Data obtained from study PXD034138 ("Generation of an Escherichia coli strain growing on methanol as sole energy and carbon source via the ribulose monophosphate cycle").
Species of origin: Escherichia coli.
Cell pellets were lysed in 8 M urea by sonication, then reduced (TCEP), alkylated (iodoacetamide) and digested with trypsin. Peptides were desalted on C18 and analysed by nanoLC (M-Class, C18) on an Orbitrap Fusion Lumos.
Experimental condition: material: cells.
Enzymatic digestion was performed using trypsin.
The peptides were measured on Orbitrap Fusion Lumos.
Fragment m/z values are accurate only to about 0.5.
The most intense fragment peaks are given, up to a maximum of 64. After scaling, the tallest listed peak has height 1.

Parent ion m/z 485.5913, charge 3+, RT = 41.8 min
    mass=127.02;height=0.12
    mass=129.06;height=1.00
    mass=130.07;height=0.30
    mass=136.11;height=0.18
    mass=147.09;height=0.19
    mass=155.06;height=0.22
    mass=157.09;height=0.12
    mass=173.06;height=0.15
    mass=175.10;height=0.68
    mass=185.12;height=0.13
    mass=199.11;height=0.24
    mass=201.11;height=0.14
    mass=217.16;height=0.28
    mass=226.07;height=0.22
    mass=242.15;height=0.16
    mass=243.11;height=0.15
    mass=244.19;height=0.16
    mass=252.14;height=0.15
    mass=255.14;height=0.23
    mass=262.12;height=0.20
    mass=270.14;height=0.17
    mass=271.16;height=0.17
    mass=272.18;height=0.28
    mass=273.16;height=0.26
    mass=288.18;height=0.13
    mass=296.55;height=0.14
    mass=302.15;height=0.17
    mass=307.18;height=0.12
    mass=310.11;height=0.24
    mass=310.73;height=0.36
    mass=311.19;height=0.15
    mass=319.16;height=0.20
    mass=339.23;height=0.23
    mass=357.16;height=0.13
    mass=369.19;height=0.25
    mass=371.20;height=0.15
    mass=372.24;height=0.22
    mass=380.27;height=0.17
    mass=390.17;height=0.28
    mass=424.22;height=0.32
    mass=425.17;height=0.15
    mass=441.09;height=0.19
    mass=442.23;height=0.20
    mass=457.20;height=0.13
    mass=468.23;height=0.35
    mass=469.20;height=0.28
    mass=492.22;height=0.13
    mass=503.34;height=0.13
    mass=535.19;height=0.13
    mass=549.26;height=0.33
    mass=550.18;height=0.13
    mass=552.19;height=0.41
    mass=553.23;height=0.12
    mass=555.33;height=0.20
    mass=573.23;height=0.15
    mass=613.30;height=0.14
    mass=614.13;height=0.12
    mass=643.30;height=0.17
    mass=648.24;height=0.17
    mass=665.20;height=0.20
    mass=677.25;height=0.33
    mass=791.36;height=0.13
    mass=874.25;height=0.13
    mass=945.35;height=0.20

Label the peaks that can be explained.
{"y1-H2O": 129.06, "y1": 147.09, "b2-H2O": 155.06, "b2": 173.06, "y4++": 252.14, "y2": 262.12, "b3": 310.11, "y6++": 339.23, "y3-H2O": 372.24, "y3": 390.17, "b4": 424.22, "y4": 503.34, "b5-NH3": 535.19, "b5": 552.19, "b5 iso1": 553.23, "y10++ or y5-NH3": 573.23, "b6": 665.20, "y6": 677.25}

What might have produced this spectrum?
GDHNQLISSIKDK - very strong

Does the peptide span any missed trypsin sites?
Yes, 1: after K11.

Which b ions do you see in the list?
b2, b3, b4, b5 and b6.